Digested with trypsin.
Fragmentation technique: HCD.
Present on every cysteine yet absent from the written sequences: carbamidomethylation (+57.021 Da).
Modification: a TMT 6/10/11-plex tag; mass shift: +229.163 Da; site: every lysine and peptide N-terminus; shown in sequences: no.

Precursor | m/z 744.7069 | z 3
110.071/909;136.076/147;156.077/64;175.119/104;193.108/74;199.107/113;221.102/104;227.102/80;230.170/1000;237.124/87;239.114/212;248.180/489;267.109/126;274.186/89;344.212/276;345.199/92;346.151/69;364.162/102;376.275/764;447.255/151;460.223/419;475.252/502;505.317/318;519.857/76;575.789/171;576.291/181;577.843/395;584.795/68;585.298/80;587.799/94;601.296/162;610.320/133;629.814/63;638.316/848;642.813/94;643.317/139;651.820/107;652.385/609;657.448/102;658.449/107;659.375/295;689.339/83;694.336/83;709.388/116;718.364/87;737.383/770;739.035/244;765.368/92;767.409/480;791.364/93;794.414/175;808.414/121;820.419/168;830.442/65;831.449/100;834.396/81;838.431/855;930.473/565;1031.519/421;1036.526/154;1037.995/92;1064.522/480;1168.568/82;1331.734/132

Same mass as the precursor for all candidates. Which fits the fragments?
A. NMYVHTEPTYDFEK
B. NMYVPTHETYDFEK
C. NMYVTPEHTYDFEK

C
b and y ions matched in the spectrum: 12 for A, 12 for B and 15 for C.

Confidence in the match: 0.99
Fragment assignments:
immonium H	110.071
immonium Y	136.076
int. TP	199.107
int. HT-H2O	221.102
int. PE	227.102
cleaved tag	230.170
int. HT	239.114
int. EH	267.109
b1	344.212
int. PEH-H2O	346.151
int. PEH	364.162
y1	376.275
a2	447.255
b2	475.252
y2	505.317
y7-H2O++	575.789
y7-H2O++ isotope	576.291
y7++	584.795
y7++ isotope	585.298
b8++	601.296
a3	610.320
b3	638.316
b9-H2O++	642.813
b9-H2O++ isotope	643.317
b9++	651.820
y3	652.385
a4	709.388
b4	737.383
prec-NH3+++	739.035
y4	767.409
b5-H2O	820.419
b5	838.431
y5	930.473
y6	1031.519
a7	1036.526
b7	1064.522